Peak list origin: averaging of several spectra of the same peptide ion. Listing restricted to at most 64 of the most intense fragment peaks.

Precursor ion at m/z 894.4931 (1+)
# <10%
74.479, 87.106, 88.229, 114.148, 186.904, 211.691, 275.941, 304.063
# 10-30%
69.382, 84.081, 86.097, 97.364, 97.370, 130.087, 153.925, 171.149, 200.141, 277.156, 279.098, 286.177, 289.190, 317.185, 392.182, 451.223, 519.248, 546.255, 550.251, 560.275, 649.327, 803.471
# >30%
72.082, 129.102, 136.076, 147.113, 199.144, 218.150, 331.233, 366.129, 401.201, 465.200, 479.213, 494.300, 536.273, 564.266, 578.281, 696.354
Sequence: VVSDYLAK - 99%
Modified residues: none; Molecular formula: C41H67N9O13; Theoretical neutral mass: 893.4858 Da; Backbone bonds with an ion: 6 of 7; Species: Escherichia coli
Peak assignments:
72.08  imm V
84.08  imm K-NH3
86.10  imm L/I
129.10  y(1)-H2O
136.08  imm Y
147.11  y(1)
171.15  a(2)
199.14  b(2)
200.14  y(2)-H2O
218.15  y(2)
277.16  YL internal
279.10  DY internal
286.18  b(3)
331.23  y(3)
366.13  SDY internal
392.18  DYL internal
401.20  b(4)
465.20  VSDY internal
479.21  SDYL internal
494.30  y(4)
536.27  a(5)
546.26  b(5)-H2O
564.27  b(5)
696.35  y(6)

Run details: The material is from Escherichia coli. Fragmentation by HCD.